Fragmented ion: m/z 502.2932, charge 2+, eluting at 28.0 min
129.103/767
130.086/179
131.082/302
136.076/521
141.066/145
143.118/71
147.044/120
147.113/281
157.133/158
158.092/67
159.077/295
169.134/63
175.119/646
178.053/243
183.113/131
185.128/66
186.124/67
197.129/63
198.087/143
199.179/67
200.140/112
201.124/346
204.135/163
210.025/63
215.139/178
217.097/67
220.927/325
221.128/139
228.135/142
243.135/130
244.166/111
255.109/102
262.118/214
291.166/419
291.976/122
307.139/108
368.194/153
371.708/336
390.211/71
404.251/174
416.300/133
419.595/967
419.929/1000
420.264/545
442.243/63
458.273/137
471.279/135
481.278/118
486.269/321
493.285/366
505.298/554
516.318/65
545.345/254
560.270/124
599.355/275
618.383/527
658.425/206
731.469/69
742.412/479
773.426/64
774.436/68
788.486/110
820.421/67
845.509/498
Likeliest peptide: GTGGLITISGK, confident, 99%
Mods: none
Elemental formula: C43H78N12O15
Precursor mass error: +0.9 ppm
Bonds covered: 9 of 10
Protein match: IPT/TIG domain-containing protein (tgrM1, Q54IJ6)
Observed mass: 1002.572 Da
Residues the ladder does not order: G1-T2
Ion assignments:
y_1-H2O: 129.103
y_1-NH3: 130.086
a_2: 131.082
b_2-H2O: 141.066
y_1: 147.113
b_2: 159.077
y_2-H2O: 186.124
b_3-H2O: 198.087
y_2: 204.135
internal GGL: 228.135
b_4-H2O: 255.109
y_3: 291.166
b_5-H2O: 368.194
y_4: 404.251
b_6-H2O: 481.278
p-H2O²⁺: 493.285
y_5: 505.298
y_6: 618.383
y_7: 731.469
y_8: 788.486
y_9: 845.509

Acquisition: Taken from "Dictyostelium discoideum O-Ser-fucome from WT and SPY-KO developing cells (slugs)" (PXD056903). Source organism: Dictyostelium discoideum. Sample conditions: strain: AX3; genotype: wild type; treatment: immunoprecipitation with anti-O-Ser-fucose antibody; extract: anti-FOS immunoprecipitate. Peptides were produced with trypsin as the protease. MS/MS on Q Exactive Plus, fragmentation by HCD.